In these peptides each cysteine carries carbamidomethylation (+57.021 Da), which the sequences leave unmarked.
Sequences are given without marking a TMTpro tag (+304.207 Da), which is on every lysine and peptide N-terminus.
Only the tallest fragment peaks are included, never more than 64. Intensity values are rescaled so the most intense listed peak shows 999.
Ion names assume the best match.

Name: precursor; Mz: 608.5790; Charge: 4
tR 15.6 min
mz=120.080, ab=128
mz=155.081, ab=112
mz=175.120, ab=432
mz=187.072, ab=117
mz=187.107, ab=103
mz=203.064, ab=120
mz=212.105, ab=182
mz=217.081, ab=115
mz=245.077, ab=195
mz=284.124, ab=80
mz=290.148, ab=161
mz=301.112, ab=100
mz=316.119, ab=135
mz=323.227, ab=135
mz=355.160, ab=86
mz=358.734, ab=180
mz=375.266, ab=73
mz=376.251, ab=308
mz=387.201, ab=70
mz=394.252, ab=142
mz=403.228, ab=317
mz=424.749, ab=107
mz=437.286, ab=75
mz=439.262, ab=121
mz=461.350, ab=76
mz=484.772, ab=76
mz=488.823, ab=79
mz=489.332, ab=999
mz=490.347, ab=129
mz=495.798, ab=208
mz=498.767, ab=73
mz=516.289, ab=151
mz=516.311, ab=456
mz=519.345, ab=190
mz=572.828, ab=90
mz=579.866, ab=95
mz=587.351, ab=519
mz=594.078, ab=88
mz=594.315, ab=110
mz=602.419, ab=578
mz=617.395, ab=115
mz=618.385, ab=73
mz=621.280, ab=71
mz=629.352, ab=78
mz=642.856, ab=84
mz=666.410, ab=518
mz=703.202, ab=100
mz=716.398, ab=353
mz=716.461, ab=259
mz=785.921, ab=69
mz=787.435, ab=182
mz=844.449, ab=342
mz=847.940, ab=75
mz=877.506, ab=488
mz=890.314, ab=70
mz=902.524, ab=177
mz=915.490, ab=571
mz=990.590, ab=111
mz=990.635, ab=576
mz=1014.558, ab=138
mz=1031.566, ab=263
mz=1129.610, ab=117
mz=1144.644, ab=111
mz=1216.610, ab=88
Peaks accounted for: 175.120 [y1 +R], 290.148 [y2 +D], 403.228 [y3 +L], 516.311 [y4 +L], 587.351 [y5 +A], 716.398 [y6 +E], 787.435 [y7 +A], 844.449 [y8 +G], 915.490 [y9 +A], 1014.558 [y10 +V], 1216.610 [y12 +SD], 376.251 [b1 +A], 489.332 [b2 +L], 602.419 [b3 +I], 716.461 [b4 +N], 902.524 [b6 +AD], 1031.566 [b7 +E], 1144.644 [b8 +L], 498.767 [y10-H2O++], 187.072 [int. AD], 203.064 [int. SD], 217.081 [int. DE-CO], 245.077 [int. DE], 301.112 [int. NAD]
Suggested sequence: ALINADELASDVAGAEALLDR (very high, 99%)
Modifications: only the fixed ones
Chemical formula: C98[13C]7H176N26[15N]2O37
Error: -2.4 ppm
Matched intensity: 56%
From protein: Spectrin alpha chain, non-erythrocytic 1 (SPTAN1, Q13813)
Location: 382-402
Organism: Homo sapiens
Measured neutral mass: 2430.287 Da
Order not fixed by the main ion series: A5-D6, S10-D11

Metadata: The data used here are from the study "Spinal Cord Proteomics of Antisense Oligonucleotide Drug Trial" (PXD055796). The sample was sourced from Homo sapiens. Experimental condition: run type: fraction series; material: spinal cord tissue; extract: high-pH reversed-phase peptide fraction; fraction: 60. Proteins were cut into peptides with trypsin. Acquired on Orbitrap Astral with HCD.